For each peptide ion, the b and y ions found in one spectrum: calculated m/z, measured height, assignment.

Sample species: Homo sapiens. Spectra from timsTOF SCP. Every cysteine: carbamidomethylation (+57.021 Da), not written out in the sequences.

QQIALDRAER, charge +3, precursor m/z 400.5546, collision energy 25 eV
415.728   1.000 y7^2
380.209   0.613 y6^2
375.199   0.591 y3
323.667   0.558 y5^2
472.270   0.515 y8^2
441.246   0.417 b4
669.357   0.357 b6
759.411   0.353 y6
830.448   0.353 y7
646.327   0.328 y5

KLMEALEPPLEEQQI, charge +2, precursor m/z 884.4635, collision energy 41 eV
815.433   1.000 b7
573.307   0.579 b5
260.160   0.560 y2
388.219   0.433 y3
759.388   0.414 y6
686.391   0.368 b6
502.269   0.337 b4
856.441   0.306 y7
1122.623   0.230 b10
1251.665   0.203 b11
953.494   0.199 y8
646.304   0.188 y5
1082.536   0.123 y9
1380.708   0.123 b12
912.486   0.042 b8

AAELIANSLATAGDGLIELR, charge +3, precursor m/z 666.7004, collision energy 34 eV
272.124   1.000 b3
872.484   0.870 y8
385.208   0.782 b4
530.330   0.714 y4
498.292   0.705 b5
472.264   0.601 y9^2
943.521   0.562 y9
288.203   0.377 y2
643.414   0.344 y5
700.435   0.325 y6
1115.605   0.322 y11
522.788   0.315 y10^2
417.246   0.289 y3
322.211   0.286 y5^2
683.372   0.286 b7
558.306   0.263 y11^2
883.488   0.257 b9
1044.568   0.250 y10
815.462   0.218 y7
770.404   0.205 b8
715.386   0.185 y14^2
954.525   0.182 b10
569.329   0.169 b6
408.235   0.117 y7^2

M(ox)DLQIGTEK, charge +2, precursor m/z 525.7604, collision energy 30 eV
434.225   1.000 y4
376.154   0.877 b3
903.478   0.762 y8
547.309   0.664 y5
276.155   0.533 y2
675.367   0.312 y6
788.451   0.303 y7
617.296   0.148 b5

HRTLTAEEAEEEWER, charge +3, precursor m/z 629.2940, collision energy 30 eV
634.299   1.000 b11^2
469.738   0.977 b8^2
405.217   0.914 b7^2
505.257   0.906 b9^2
490.241   0.828 y3
569.778   0.828 b10^2
809.426   0.711 b7
877.369   0.641 y6
619.283   0.523 y4
938.469   0.516 b8
680.384   0.406 b6
948.406   0.398 y7
748.326   0.195 y5
1009.506   0.156 b9

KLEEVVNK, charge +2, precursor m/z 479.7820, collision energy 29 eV
717.378   1.000 y6
830.462   0.827 y7
500.271   0.709 b4
698.408   0.604 b6
599.340   0.582 b5
588.335   0.441 y5
360.224   0.432 y3
459.293   0.405 y4
371.229   0.373 b3
261.156   0.336 y2
812.451   0.273 b7

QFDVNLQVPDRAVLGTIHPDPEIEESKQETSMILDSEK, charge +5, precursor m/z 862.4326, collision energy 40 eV
363.187   1.000 y3
604.273   0.944 b5
640.806   0.794 y11^2
922.455   0.785 y8
1280.604   0.542 y11
704.853   0.393 y12^2
835.423   0.393 y7
1023.503   0.290 y9

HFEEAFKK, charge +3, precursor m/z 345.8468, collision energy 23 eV
285.135   1.000 b2
414.177   0.989 b3
622.356   0.943 y5
493.313   0.614 y4
614.257   0.580 b5
543.220   0.511 b4

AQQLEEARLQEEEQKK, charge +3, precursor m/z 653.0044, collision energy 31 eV
758.884   1.000 y12^2
694.362   0.691 y11^2
790.394   0.618 y6
879.455   0.550 y14^2
570.288   0.376 b5
815.426   0.060 y13^2

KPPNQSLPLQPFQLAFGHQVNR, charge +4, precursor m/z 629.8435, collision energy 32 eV
355.688   1.000 y6^2
464.741   0.912 y8^2
707.373   0.480 y12^2
653.348   0.453 y5
674.375   0.446 b12^2
516.289   0.412 y4
710.369   0.372 y6
765.425   0.365 b7
652.341   0.297 b6
928.475   0.250 y8

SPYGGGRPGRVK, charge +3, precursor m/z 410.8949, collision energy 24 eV
523.796   1.000 y10^2
442.265   0.537 y9^2
572.323   0.218 y11^2
385.243   0.130 y7^2
405.177   0.106 b4
462.198   0.094 b5
413.754   0.092 y8^2
556.357   0.082 y5
459.304   0.063 y4
348.155   0.056 b3